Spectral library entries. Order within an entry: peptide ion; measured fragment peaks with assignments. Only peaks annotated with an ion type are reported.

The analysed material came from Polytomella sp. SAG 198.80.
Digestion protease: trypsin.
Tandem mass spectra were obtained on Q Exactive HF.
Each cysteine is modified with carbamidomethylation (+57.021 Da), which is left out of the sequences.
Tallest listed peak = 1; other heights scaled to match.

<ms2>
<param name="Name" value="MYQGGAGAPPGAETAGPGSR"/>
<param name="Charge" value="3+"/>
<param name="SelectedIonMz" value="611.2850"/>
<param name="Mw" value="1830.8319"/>
<MZ>252.134 267.116 323.172 399.201 416.226 452.214 456.217 473.247 491.239 500.247 539.769 544.284 548.772 553.262 645.333 665.268 718.294 736.309 756.366 774.374 845.407 884.417 902.432 981.468 987.442 999.485 1078.531 1096.537</MZ>
<ab>0.02 0.05 0.04 0.03 0.07 0.08 0.04 0.25 0.04 0.17 0.08 0.19 0.45 0.03 0.30 0.03 0.08 0.12 0.04 0.24 0.14 0.08 0.46 0.15 0.02 1.00 0.09 0.22</ab>
<annotation>"int PPG" "a2" "y7(2+)" "y4-17" "y4" "int PPGAE" "y5-17" "y5" "y11-18(2+)" "y11(2+)" "y12-18(2+)" "y6" "y12(2+)" "int PPGAET" "y7" "b7" "b8-18" "b8" "y8-18" "y8" "y9" "y10-18" "y10" "y11-18" "b11" "y11" "y12-18" "y12"</annotation>
</ms2>
Probability: 99%